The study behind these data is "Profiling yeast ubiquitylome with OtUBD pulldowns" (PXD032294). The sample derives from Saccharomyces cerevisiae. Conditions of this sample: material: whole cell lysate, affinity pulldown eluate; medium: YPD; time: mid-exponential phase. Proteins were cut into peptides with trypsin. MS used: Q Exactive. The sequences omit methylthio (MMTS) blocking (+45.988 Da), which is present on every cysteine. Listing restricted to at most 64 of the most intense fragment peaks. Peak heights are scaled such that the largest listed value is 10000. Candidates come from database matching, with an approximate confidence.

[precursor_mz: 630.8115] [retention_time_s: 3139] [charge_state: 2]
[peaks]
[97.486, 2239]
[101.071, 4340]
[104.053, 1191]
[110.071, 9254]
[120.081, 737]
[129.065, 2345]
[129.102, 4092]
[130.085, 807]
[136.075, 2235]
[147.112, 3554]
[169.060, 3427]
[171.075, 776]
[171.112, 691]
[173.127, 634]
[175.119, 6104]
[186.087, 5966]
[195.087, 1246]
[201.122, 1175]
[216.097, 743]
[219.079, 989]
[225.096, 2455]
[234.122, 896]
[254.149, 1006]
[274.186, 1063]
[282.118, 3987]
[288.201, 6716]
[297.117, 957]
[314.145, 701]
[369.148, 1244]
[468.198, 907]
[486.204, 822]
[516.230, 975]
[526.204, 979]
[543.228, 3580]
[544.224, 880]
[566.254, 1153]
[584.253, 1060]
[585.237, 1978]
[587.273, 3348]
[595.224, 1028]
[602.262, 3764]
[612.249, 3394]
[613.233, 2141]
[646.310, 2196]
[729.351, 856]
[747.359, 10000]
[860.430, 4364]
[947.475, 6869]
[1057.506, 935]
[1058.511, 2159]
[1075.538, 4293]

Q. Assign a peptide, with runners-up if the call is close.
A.
1. GQQSITNEDLR (almost certain, 99%)

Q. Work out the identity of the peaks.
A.
101.071: imm(Q)
169.060: b(2)-NH3
173.127: internal SI-CO
175.119: y(1)
186.087: b(2)
201.122: internal SI
216.097: internal QS
288.201: y(2)
297.117: b(3)-NH3
314.145: b(3)
646.310: y(5)
729.351: b(7)
747.359: y(6)
947.475: y(8)
1058.511: y(9)-NH3
1075.538: y(9)